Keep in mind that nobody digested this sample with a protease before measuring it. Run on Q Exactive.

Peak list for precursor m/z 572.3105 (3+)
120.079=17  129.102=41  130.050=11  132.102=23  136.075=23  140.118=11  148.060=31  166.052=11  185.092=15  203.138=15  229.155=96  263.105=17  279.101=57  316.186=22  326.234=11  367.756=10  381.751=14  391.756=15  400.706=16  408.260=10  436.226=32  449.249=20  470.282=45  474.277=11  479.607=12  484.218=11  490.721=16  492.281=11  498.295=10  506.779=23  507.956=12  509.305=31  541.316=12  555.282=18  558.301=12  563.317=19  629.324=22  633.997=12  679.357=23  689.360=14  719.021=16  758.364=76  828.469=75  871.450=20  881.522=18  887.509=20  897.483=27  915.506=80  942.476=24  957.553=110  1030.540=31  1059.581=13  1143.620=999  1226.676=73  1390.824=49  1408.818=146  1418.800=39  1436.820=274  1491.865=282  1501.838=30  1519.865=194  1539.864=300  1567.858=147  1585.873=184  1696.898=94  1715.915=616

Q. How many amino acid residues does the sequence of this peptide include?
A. A total of 14 residues.

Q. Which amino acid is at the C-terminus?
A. That is glutamate (E).

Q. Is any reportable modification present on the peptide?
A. Nope.

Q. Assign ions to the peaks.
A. {"130.050": "y1-H2O", "148.060": "y1", "279.101": "y2", "436.226": "b7²⁺", "470.282": "int KPLM", "629.324": "b5", "758.364": "b6", "871.450": "b7", "957.553": "y8", "1226.676": "b10", "1408.818": "a12", "1418.800": "b12-H2O", "1436.820": "b12", "1539.864": "a13", "1567.858": "b13", "1585.873": "y13"}

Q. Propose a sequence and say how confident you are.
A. ETRIEELRAKPLME
ID confidence: very high, 99%
Lower-ranked matches: nothing close

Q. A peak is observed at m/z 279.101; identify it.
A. The ion observed at m/z 279.101 is y2. It represents the last 2 residues (ME), charge 1+.